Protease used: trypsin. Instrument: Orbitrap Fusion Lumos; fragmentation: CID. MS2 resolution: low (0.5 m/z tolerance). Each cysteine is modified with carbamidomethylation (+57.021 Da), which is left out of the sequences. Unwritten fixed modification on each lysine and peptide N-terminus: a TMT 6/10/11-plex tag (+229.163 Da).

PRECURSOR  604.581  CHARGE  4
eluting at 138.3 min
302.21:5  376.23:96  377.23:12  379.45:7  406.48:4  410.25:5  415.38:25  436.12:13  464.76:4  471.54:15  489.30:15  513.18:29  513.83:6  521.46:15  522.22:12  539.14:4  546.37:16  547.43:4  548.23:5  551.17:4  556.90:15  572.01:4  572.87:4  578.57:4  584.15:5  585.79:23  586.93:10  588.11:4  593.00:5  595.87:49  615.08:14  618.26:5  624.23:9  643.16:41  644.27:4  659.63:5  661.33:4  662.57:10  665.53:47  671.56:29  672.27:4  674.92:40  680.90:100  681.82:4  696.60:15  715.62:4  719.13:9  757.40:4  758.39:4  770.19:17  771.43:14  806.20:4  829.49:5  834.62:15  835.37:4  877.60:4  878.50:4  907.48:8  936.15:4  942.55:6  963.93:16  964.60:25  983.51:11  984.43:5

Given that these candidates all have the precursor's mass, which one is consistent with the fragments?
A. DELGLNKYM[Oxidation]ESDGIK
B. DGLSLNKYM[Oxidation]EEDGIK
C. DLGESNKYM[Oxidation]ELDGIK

DELGLNKYM[Oxidation]ESDGIK, option A. Per candidate, the matched b and y ions number 15 for A, 12 for B and 7 for C.

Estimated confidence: very strong, 99%
Peak assignments:
| m/z | ion |
|---|---|
| 376.23 | y1 |
| 489.30 | y2 |
| 546.37 | y3 |
| 661.33 | y4 |
| 513.18 | y7 2+ |
| 757.40 | b5 |
| 615.08 | b7 2+ |
| 696.60 | b8 2+ |
| 770.19 | b9 2+ |
| 834.62 | b10 2+ |
| 963.93 | b13 2+ |
| 377.23 | y1 isotope |
| 547.43 | y3 isotope |